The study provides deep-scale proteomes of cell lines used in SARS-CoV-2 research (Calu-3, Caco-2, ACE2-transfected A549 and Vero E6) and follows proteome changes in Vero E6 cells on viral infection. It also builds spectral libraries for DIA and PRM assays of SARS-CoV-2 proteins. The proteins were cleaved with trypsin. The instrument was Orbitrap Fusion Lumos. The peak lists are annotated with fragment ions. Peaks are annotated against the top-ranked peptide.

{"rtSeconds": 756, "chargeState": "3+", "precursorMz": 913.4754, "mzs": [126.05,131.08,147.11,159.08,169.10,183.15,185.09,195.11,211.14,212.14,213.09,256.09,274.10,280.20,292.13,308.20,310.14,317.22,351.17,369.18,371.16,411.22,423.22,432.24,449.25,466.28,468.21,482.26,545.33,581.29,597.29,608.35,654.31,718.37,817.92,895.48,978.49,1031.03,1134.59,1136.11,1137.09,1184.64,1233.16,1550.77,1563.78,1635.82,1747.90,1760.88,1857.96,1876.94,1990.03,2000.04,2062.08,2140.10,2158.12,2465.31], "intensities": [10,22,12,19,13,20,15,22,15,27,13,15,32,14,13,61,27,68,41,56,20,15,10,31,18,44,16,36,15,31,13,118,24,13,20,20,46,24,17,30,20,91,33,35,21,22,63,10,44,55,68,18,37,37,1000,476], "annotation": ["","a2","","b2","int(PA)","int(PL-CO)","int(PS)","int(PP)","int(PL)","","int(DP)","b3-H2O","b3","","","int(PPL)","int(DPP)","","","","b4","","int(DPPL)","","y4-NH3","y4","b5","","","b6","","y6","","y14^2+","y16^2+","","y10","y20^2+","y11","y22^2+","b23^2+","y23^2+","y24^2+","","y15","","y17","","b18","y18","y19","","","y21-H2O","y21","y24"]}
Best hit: SADPPLPALELAQATERPSADAAPPPR (secure)
Mods: none; Formula: C119H192N34O40; Theoretical neutral mass: 2737.4035 Da; Explained intensity: 83%; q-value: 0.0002; Residues whose order the peaks leave open: S1-A2, A14-E16, S19-D21, P24-R27